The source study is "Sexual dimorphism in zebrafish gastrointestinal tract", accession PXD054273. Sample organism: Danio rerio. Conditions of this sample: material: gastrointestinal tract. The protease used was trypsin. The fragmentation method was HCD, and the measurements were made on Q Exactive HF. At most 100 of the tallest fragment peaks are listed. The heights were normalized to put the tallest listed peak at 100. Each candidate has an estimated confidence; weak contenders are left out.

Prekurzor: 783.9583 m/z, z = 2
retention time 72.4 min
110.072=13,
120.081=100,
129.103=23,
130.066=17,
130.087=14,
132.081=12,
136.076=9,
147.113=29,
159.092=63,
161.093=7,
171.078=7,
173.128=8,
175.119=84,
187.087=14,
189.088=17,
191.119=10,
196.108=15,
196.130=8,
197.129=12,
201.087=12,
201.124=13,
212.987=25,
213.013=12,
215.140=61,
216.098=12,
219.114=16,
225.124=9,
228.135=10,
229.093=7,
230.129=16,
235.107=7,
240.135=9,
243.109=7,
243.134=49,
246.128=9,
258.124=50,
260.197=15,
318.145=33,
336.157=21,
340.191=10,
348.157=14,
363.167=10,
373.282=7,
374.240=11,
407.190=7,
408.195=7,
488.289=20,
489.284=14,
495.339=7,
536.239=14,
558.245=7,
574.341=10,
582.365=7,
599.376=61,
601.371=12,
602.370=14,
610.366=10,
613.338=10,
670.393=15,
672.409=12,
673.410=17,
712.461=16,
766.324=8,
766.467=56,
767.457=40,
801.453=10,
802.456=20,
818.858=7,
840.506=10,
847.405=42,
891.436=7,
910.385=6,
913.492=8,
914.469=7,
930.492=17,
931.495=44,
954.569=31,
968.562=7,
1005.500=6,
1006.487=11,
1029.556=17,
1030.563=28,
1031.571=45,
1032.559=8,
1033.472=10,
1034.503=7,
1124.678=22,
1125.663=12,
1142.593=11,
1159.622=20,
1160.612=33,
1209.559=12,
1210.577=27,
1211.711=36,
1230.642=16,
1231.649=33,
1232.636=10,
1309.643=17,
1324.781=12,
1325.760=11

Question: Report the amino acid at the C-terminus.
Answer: Lysine, written K.

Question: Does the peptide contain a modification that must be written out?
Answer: No modification to report.

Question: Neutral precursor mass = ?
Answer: In daltons, 1565.902, from (m/z − 1.00728) × 2.

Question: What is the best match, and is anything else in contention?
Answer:
* EIISGLNQLPELIK 99%

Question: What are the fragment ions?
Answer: 129.103 -> y1-H2O | 130.087 -> y1-NH3 | 147.113 -> y1 | 215.140 -> a2 | 225.124 -> b2-H2O | 243.134 -> b2 | 260.197 -> y2 | 373.282 -> y3 | 599.376 -> y5 | 712.461 -> y6 | 840.506 -> y7 | 954.569 -> y8 | 1124.678 -> y10 | 1211.711 -> y11 | 1324.781 -> y12